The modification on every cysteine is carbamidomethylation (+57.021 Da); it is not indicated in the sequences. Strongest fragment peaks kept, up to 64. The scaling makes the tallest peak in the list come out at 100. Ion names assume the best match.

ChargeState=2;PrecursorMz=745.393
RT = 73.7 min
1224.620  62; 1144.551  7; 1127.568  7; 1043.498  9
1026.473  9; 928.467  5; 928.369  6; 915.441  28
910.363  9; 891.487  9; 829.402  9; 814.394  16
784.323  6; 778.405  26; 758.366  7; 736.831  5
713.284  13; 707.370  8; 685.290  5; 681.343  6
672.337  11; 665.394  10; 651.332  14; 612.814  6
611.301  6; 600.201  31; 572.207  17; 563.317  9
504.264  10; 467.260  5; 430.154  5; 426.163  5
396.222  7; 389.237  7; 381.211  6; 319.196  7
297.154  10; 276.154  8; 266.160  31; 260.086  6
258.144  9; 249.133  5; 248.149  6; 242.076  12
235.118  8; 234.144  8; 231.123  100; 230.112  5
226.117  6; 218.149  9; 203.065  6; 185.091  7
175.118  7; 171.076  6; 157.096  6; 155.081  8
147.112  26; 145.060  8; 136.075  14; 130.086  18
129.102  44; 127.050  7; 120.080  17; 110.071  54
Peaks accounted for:
- y_1 +K, 147.112
- y_2 +S, 234.144
- y_3 +F, 381.211
- y_5 +TE, 611.301
- y_6 +F, 758.366
- y_7 +A, 829.402
- y_8 +V, 928.467
- y_11 +GAA, 1127.568
- y_12 +P, 1224.620
- y_12^2+, 612.814
- y_13^2+ +H, 681.343
- b_2 +KH, 266.160
- b_13^2+, 672.337
- y_1-H2O, 129.102
- y_1-NH3, 130.086
- b_2-H2O, 248.149
- b_2-NH3, 249.133
- internal PGA, 226.117
- internal PGAA, 297.154
- internal PGAAV, 396.222
- internal PGAAVA, 467.260
- immonium H, 110.071
- immonium F, 120.080
Interpretation: KHPGAAVAFTEFSK (confidence 0.99)
Modifications: none
Chemical formula: C69H104N18O19
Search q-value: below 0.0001
Observed mass: 1488.771 Da
Probably mixed in: GSDSTQTYFDIEK/2 at m/z 745.83, with b_2 145.060, b_3 260.086, y_2 276.154, y_3 389.237, y_4 504.264, y_5 651.332, y_6 814.394, y_7 915.441, y_8 1043.498, y_9 1144.551

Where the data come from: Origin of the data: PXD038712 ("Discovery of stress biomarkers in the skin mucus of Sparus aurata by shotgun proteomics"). Derived from Sparus aurata. Sample details: material: skin mucus; treatment: hypoxia. Protease used: trypsin. The measurements were made on Q Exactive.